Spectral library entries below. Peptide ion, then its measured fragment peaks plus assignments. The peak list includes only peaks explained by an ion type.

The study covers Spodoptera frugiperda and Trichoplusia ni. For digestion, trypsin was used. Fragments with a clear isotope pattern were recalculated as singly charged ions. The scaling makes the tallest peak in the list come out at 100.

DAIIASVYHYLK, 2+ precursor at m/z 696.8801
110.072 [47] = Imm-H; 129.103 [32] = y1-H2O; 130.086 [19] = y1-NH3; 136.076 [52] = Imm-Y; 147.113 [28] = y1
157.134 [19] = AI-CO internal; 159.077 [29] = a2; 185.129 [16] = AI internal; 187.072 [65] = b2; 199.181 [23] = II-CO internal
227.176 [11] = II internal; 260.197 [7] = y2; 272.160 [26] = a3; 273.134 [10] = YH-CO internal; 300.156 [100] = b3
301.129 [31] = YH internal; 400.200 [6] = VYH internal; 413.241 [8] = b4; 423.262 [16] = y3; 464.192 [17] = YHY internal
487.231 [13] = SVYH internal; 560.320 [28] = y4; 723.383 [27] = y5; 822.455 [9] = y6; 909.483 [41] = y7
980.520 [75] = y8; 1093.607 [37] = y9
Confidence in the match: 99%

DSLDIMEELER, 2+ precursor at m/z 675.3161
158.093 [3] = y1-NH3; 173.129 [7] = SL-CO internal; 175.071 [30] = a2; 175.119 [36] = y1; 183.113 [3] = SL-H2O internal
185.056 [7] = b2-H2O; 201.123 [16] = SL internal; 203.066 [42] = b2; 229.118 [18] = LD internal; 243.134 [4] = EL internal
259.091 [3] = EE internal; 261.090 [7] = ME internal; 287.136 [4] = y2-NH3; 298.140 [36] = b3-H2O; 304.161 [8] = y2
316.150 [18] = b3; 342.202 [3] = LDI internal; 372.176 [3] = EEL internal; 390.133 [8] = MEE internal; 400.221 [4] = y3-NH3
413.167 [12] = b4-H2O; 417.246 [16] = y3; 431.178 [36] = b4; 503.217 [3] = IMEE internal; 516.265 [3] = a5
528.277 [3] = y4-H2O; 544.266 [3] = b5; 546.289 [22] = y4; 657.314 [7] = y5-H2O; 789.346 [3] = y6-NH3
806.371 [100] = y6; 919.455 [51] = y7; 1034.482 [71] = y8; 1147.568 [9] = y9
Confidence in the match: 99%